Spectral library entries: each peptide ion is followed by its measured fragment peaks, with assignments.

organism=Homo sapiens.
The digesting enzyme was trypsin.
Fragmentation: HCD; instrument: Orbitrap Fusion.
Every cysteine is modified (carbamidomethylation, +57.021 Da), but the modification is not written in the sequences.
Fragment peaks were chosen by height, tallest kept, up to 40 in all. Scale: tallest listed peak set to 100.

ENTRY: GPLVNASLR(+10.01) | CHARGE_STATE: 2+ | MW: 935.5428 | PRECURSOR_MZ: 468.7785
MZ	I	label
120.08	13
127.09	42	a2
129.10	7
131.10	6
136.08	6
147.11	8
155.08	56	b2
160.10	7
173.13	10	int. SL-CO
173.46	5
183.15	7	int. PL-CO
185.13	14	y1
199.18	17
201.12	6	int. SL
210.02	7
211.14	6	int. PL
226.02	6
227.18	11
240.17	9	a3
242.00	10
268.17	27	b3
310.18	20
339.24	9
385.24	7	y3
423.26	21
446.28	8
456.28	16	y4
536.34	15
552.31	6
553.30	6	y5-NH3
566.33	14
570.32	100	y5
649.43	13
665.40	20
668.39	8
669.39	93	y6
701.36	9
778.49	10
782.48	51	y7
788.38	8
END
Reliability: near certain, 99%

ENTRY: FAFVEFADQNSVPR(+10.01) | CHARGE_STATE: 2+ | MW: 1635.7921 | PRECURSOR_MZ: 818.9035
MZ	I	label
120.08	89	Imm-F
129.10	12
136.07	30
159.09	23
173.43	14
191.12	31	a2
210.02	12
219.11	55	b2
219.15	29	int. FV-CO
229.12	15	int. VE
247.14	13	int. FV
282.18	60	y2
283.21	12
321.16	23
366.18	58	b3
376.19	20	int. FVE
395.85	10
468.28	12	y4
582.33	10	y5
613.33	42
710.39	41
741.43	13
806.46	13
825.42	50	y7
854.49	10
896.45	65	y8
898.44	10
900.45	11
927.46	10
987.89	19
1043.52	100	y9
1154.56	15	y10-H2O
1155.54	12	y10-NH3
1172.56	94	y10
1213.66	10
1271.63	29	y11
1272.64	37	y11 13C
1273.62	12
1281.18	10
1419.68	12
END
Reliability: near certain, 99%

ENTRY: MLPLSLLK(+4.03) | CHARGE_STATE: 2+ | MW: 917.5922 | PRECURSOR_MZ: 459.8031
MZ	I	label
120.08	5
133.09	34
133.13	6	y1-H2O
134.11	5	y1-NH3
134.99	6
142.53	3
151.14	6	y1
172.12	35
177.11	5
183.15	15	int. LP-CO
198.96	3
201.12	5	int. LS
211.14	9	int. LP
217.14	100	a2
223.99	3
242.00	8
245.13	10	b2
264.22	7	y2
280.16	10	int. PLS-H2O
296.20	4	int. LSL-H2O
298.18	19	int. PLS
314.20	3	int. LSL
337.74	24	y6 2+
365.25	6
377.30	4	y3
383.27	14
393.25	19
411.26	26	int. LPLS
451.28	3
463.33	3
464.34	27	y4
496.35	9
506.33	3
524.34	10	int. PLSLL
525.35	3
576.42	2
577.42	22	y5
673.48	9
674.47	77	y6
787.56	3	y7
END
Reliability: near certain, 99%

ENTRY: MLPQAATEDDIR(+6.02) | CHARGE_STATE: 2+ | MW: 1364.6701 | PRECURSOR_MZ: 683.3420
MZ	I	label
120.08	5
133.13	4
142.14	4
142.15	4
159.09	6
163.16	4
172.12	4
173.43	9
175.47	4
175.49	4
181.14	6	y1
198.12	10	int. PQ-CO
202.08	3
210.03	11
211.01	4
217.14	34	a2
226.12	40	int. PQ
241.81	4
245.13	5	b2
294.22	52	y2
297.16	23	int. PQA
368.19	8	int. PQAA
409.25	7	y3
499.72	4
503.75	7	y9-H2O 2+
505.81	3
524.27	8	y4
552.77	14	y10-NH3 2+
561.28	51	y10 2+
568.48	5
653.32	10	y5
754.37	30	y6
825.40	43	y7
828.33	10
895.46	4
896.44	100	y8
1006.48	5	y9-H2O
1007.49	13	y9-NH3
1024.51	22	y9
1121.55	50	y10
END
Reliability: near certain, 99%